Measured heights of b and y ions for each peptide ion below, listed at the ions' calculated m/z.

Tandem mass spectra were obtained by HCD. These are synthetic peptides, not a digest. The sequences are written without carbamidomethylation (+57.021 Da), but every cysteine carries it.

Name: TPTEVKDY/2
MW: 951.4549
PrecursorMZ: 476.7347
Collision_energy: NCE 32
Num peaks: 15
182.081 18 y(1)
199.108 37 b(2)
297.108 15 y(2)
300.155 3 b(3)
377.685 4 y(6)^2
386.198 3 b(7)^2
425.203 33 y(3)
426.211 100 y(7)^2
429.198 10 b(4)
524.271 28 y(4)
528.266 6 b(5)
653.314 21 y(5)
754.362 54 y(6)
771.388 5 b(7)
851.415 7 y(7)

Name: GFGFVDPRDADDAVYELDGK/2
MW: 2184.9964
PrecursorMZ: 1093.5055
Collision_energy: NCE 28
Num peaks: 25
147.113 2 y(1)
204.134 17 y(2)
262.119 3 b(3)
319.161 10 y(3)
409.187 3 b(4)
432.245 10 y(4)
508.255 3 b(5)
561.288 8 y(5)
623.282 16 b(6)
682.299 4 b(13)^2
724.351 11 y(6)
731.833 2 b(14)^2
782.368 100 y(14)^2
877.886 3 b(16)^2
894.457 9 y(8)
991.463 6 b(9)
991.942 6 b(18)^2
1009.484 6 y(9)
1177.527 5 b(11)
1195.548 2 y(11)
1292.554 7 b(12)
1363.591 3 b(13)
1462.660 8 b(14)
1563.729 13 y(14)
1625.723 2 b(15)

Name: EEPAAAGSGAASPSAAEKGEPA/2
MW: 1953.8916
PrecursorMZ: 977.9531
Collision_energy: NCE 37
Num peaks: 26
187.108 100 y(2)
259.092 51 b(2)
356.145 14 b(3)
427.182 12 b(4)
498.219 20 b(5)
501.267 41 y(5)
569.257 11 b(6)
626.278 4 b(7)
630.309 12 y(6)
701.346 9 y(7)
713.310 3 b(8)
772.384 4 y(8)
841.369 3 b(10)
859.416 1 y(9)
912.406 2 b(11)
956.468 21 y(10)
1043.500 9 y(11)
1114.537 5 y(12)
1185.575 2 y(13)
1242.596 4 y(14)
1254.560 1 b(15)
1329.628 3 y(15)
1386.650 7 y(16)
1457.687 5 y(17)
1528.724 2 y(18)
1696.814 1 y(20)

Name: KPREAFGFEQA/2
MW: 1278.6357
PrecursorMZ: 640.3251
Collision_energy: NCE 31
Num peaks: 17
218.114 25 y(2)
226.155 3 b(2)
347.156 4 y(3)
382.256 2 b(3)
393.716 6 b(7)^2
467.251 33 b(8)^2
511.299 4 b(4)
531.772 64 b(9)^2
576.278 2 y(10)^2
582.336 12 b(5)
595.801 54 b(10)^2
729.404 22 b(6)
786.426 27 b(7)
933.494 56 b(8)
1054.495 4 y(9)
1062.537 100 b(9)
1151.548 18 y(10)

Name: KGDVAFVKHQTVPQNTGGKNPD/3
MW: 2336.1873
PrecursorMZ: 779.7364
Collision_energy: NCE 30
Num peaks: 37
186.124 5 b(2)
231.098 100 y(2)
301.151 10 b(3)
345.140 18 y(3)
400.219 8 b(4)
471.256 8 b(5)
473.235 3 y(4)
491.777 3 b(9)^2
514.244 40 y(10)^2
530.257 3 y(5)
555.806 18 b(10)^2
587.278 6 y(6)
606.330 15 b(11)^2
618.325 8 b(6)
655.864 87 b(12)^2
688.326 5 y(7)
704.391 5 b(13)^2
717.393 19 b(7)
746.861 6 y(14)^2
768.420 13 b(14)^2
802.369 8 y(8)
810.908 5 y(15)^2
825.442 6 b(15)^2
845.488 10 b(8)
875.965 8 b(16)^2
904.476 6 b(17)^2
932.987 10 b(18)^2
933.977 10 y(17)^2
969.495 8 y(18)^2
997.034 16 b(19)^2
1027.480 76 y(10)
1054.056 31 b(20)^2
1076.543 3 y(20)^2
1105.053 5 y(21)^2
1126.549 5 y(11)
1227.596 6 y(12)
1310.722 24 b(12)

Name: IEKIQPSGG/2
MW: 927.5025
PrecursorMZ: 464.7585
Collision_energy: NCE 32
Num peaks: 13
133.061 36 y(2)
220.093 27 y(3)
243.134 34 b(2)
317.146 100 y(4)
355.216 3 b(6)^2
371.229 19 b(3)
398.732 5 b(7)^2
445.204 14 y(5)
484.313 21 b(4)
612.372 30 b(5)
686.383 56 y(7)
796.456 5 b(7)
815.426 55 y(8)

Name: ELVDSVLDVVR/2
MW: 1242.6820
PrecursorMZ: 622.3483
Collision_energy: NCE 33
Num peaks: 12
175.119 14 y(1)
243.134 42 b(2)
274.187 7 y(2)
342.202 3 b(3)
373.256 18 y(3)
488.283 25 y(4)
601.367 65 y(5)
700.435 24 y(6)
787.467 48 y(7)
902.494 100 y(8)
1001.563 57 y(9)
1114.647 1 y(10)

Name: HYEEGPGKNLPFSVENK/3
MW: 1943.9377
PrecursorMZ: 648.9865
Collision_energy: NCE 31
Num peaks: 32
147.113 17 y(1)
261.156 27 y(2)
301.130 35 b(2)
390.198 12 y(3)
410.714 16 y(7)^2
430.172 7 b(3)
449.706 7 b(8)^2
467.256 1 y(8)^2
489.267 5 y(4)
506.728 31 b(9)^2
559.215 13 b(4)
563.270 28 b(10)^2
576.299 18 y(5)
588.325 3 y(10)^2
611.796 2 b(11)^2
616.236 21 b(5)
665.362 2 y(12)^2
693.872 6 y(13)^2
723.367 11 y(6)
728.846 4 b(13)^2
758.394 2 y(14)^2
770.310 23 b(7)
820.420 100 y(7)
822.915 7 y(15)^2
842.902 3 b(15)^2
898.405 16 b(8)
899.923 2 b(16)^2
904.447 11 y(16)^2
933.504 11 y(8)
1012.448 2 b(9)
1047.547 12 y(9)
1125.532 7 b(10)

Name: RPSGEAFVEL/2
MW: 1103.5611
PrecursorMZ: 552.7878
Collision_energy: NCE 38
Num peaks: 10
132.102 29 y(1)
254.161 3 b(2)
261.145 3 y(2)
299.651 2 b(6)^2
373.185 3 b(7)^2
527.257 16 b(5)
598.294 52 b(6)
745.363 100 b(7)
844.431 26 b(8)
973.474 13 b(9)

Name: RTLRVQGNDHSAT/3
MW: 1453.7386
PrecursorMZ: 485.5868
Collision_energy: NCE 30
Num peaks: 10
120.066 8 y(1)
191.103 5 y(2)
264.174 1 b(4)^2
278.135 2 y(3)
415.194 2 y(4)
463.270 3 b(8)^2
520.783 100 b(9)^2
589.313 35 b(10)^2
632.829 6 b(11)^2
668.347 3 b(12)^2

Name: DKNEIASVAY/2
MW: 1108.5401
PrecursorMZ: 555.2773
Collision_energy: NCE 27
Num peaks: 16
182.081 100 y(1)
244.129 2 b(2)
253.118 76 y(2)
352.187 2 y(3)
379.688 7 b(7)^2
429.222 6 b(8)^2
439.219 2 y(4)
464.740 2 b(9)^2
487.215 8 b(4)
510.256 3 y(5)
600.299 13 b(5)
671.336 19 b(6)
752.383 2 y(7)
758.368 33 b(7)
857.436 52 b(8)
928.473 35 b(9)

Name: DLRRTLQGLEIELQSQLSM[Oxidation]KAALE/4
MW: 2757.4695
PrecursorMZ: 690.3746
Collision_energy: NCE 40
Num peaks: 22
148.060 35 y(1)
229.118 9 b(2)
261.145 15 y(2)
470.770 2 b(8)^2
527.312 5 b(9)^2
531.314 5 y(5)
584.992 2 b(15)^3
591.833 38 b(10)^2
648.375 19 b(11)^2
712.896 100 b(12)^2
755.452 10 b(6)
765.381 7 y(7)
769.438 26 b(13)^2
809.772 2 b(21)^3
833.468 20 b(14)^2
876.984 7 b(15)^2
878.465 4 y(8)
941.013 12 b(16)^2
997.555 8 b(17)^2
1041.071 3 b(18)^2
1093.556 2 y(10)
1114.589 3 b(19)^2

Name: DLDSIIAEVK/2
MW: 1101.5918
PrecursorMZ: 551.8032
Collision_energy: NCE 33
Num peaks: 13
147.113 42 y(1)
229.118 43 b(2)
246.181 31 y(2)
344.145 14 b(3)
375.224 14 y(3)
431.177 23 b(4)
446.261 51 y(4)
544.261 7 b(5)
559.345 64 y(5)
672.429 18 y(6)
728.383 5 b(7)
759.461 37 y(7)
874.488 100 y(8)